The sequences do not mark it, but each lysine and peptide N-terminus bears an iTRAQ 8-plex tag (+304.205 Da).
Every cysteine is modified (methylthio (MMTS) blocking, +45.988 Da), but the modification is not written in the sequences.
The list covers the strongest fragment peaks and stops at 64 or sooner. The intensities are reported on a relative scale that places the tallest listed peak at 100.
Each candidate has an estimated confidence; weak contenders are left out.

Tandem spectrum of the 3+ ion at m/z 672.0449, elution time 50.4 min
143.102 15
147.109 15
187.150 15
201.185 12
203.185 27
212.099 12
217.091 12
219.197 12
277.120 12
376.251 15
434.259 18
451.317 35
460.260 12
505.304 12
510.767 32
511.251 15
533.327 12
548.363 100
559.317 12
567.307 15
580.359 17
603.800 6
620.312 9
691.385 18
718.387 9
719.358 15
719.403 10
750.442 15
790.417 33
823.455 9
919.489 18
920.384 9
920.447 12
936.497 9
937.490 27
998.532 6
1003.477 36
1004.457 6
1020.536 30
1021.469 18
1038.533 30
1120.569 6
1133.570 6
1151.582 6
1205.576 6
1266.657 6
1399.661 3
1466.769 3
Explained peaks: 434.259 [b1]; 451.317 [y1]; 533.327 [b2]; 548.363 [y2]; 750.442 [y4]; 790.417 [b5]; 919.489 [b6-H2O]; 937.490 [b6]; 1020.536 [b7-H2O]; 1038.533 [b7]; 1466.769 [b11]
Sequence: EVGEAFTILSDPK (firm)
Modifications: only the fixed ones | Theoretical neutral mass: 2013.1244 Da | Error: -5.7 ppm | Intensity explained: 41% | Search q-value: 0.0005 | Source protein: DnaJ homolog subfamily C member 7 (DNAJC7, Q99615)

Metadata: Material from Homo sapiens was analysed. Experimental condition: strain: Calu-3; material: cells. Proteins were proteolysed with trypsin. Spectra were acquired on TripleTOF 5600.